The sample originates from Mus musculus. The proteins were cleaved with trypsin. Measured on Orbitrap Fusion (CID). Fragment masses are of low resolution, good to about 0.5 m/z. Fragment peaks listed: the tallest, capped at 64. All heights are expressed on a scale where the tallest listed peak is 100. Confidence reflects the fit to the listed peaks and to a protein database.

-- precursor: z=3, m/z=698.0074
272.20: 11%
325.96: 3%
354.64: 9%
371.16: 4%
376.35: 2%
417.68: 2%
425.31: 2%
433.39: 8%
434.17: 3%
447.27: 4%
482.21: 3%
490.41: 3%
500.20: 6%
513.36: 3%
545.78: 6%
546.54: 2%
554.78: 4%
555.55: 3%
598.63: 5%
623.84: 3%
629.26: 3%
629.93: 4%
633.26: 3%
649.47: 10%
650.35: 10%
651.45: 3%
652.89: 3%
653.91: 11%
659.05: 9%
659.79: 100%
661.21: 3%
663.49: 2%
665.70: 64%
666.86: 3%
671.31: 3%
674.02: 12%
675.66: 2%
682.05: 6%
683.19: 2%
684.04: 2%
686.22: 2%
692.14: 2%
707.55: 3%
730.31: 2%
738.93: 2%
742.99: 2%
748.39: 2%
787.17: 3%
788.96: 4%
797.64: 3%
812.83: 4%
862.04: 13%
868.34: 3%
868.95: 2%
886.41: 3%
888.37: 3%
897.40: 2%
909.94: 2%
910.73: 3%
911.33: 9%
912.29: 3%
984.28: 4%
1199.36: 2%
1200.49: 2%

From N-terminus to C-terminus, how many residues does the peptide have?
It contains 16 residues.

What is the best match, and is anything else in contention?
{"[TMT6plex]-GLLHGWSQSS[Phospho]TEEVPR": "probable", "[TMT6plex]-GLLHGWSQSST[Phospho]EEVPR": "unlikely"}
The doubt is over which residue is modified.

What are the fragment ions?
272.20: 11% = y2
325.96: 3% = unknown
354.64: 9% = b5²⁺
371.16: 4% = y3
376.35: 2% = unknown
417.68: 2% = unknown
425.31: 2% = unknown
433.39: 8% = unknown
434.17: 3% = unknown
447.27: 4% = unknown
482.21: 3% = y4-H2O
490.41: 3% = unknown
500.20: 6% = y4
513.36: 3% = b3
545.78: 6% = unknown
546.54: 2% = unknown
554.78: 4% = b8²⁺
555.55: 3% = unknown
598.63: 5% = unknown
623.84: 3% = unknown
629.26: 3% = y5
629.93: 4% = unknown
633.26: 3% = unknown
649.47: 10% = unknown
650.35: 10% = unknown
651.45: 3% = unknown
652.89: 3% = unknown
653.91: 11% = unknown
659.05: 9% = unknown
659.79: 100% = unknown
661.21: 3% = unknown
663.49: 2% = unknown
665.70: 64% = precursor-H3PO4³⁺
666.86: 3% = unknown
671.31: 3% = unknown
674.02: 12% = unknown
675.66: 2% = unknown
682.05: 6% = unknown
683.19: 2% = unknown
684.04: 2% = unknown
686.22: 2% = unknown
692.14: 2% = unknown
707.55: 3% = unknown
730.31: 2% = y6
738.93: 2% = unknown
742.99: 2% = unknown
748.39: 2% = unknown
787.17: 3% = unknown
788.96: 4% = unknown
797.64: 3% = unknown
812.83: 4% = unknown
862.04: 13% = b14-H3PO4²⁺
868.34: 3% = unknown
868.95: 2% = unknown
886.41: 3% = y8-H3PO4
888.37: 3% = unknown
897.40: 2% = y7
909.94: 2% = unknown
910.73: 3% = unknown
911.33: 9% = b14²⁺
912.29: 3% = unknown
984.28: 4% = y8
1199.36: 2% = y10
1200.49: 2% = y10+i

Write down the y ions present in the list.
y2, y3, y4, y5, y6, y7, y8 and y10.

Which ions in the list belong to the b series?
b3, b5, b8 and b14.

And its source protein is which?
Sorbin and SH3 domain-containing protein 2 (Sorbs2, Q3UTJ2), residues 568 to 583.